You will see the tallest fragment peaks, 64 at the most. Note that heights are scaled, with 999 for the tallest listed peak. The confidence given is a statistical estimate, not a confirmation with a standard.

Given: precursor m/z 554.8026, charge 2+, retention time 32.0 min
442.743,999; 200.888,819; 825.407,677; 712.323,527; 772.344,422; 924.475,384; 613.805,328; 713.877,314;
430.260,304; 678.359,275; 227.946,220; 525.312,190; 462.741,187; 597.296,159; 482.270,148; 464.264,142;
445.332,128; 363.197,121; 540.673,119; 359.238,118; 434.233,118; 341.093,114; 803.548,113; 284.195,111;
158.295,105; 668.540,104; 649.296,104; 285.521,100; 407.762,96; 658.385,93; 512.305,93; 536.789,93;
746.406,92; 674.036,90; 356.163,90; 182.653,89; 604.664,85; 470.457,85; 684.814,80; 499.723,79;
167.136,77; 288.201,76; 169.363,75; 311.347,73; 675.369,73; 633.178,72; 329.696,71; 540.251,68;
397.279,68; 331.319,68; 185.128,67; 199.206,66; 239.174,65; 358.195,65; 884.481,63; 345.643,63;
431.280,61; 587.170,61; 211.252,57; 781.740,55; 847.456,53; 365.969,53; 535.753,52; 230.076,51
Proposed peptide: ALVIDYATSR
Assignment confidence: 99%
Chemical formula: C49H81N13O16 | Precursor mass error: -1.6 ppm | Intensity explained: 27% | Species: Bombyx mori
Ion assignments: 185.13 [b2], 284.20 [b3], 363.20 [y3], 397.28 [b4], 434.23 [y4], 462.74 [y8^2+], 512.31 [b5], 597.30 [y5], 675.37 [b6], 712.32 [y6], 746.41 [b7], 825.41 [y7], 847.46 [b8], 924.48 [y8]

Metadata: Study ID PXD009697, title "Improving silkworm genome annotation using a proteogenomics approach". Derived from Bombyx mori. Proteins extracted, separated by SDS-PAGE, in-gel digested; peptides analysed by shotgun nanoflow LC-MS/MS on an Ettan MDLC system coupled to an LTQ-Orbitrap. The protease used was trypsin. Instrument: LTQ Orbitrap.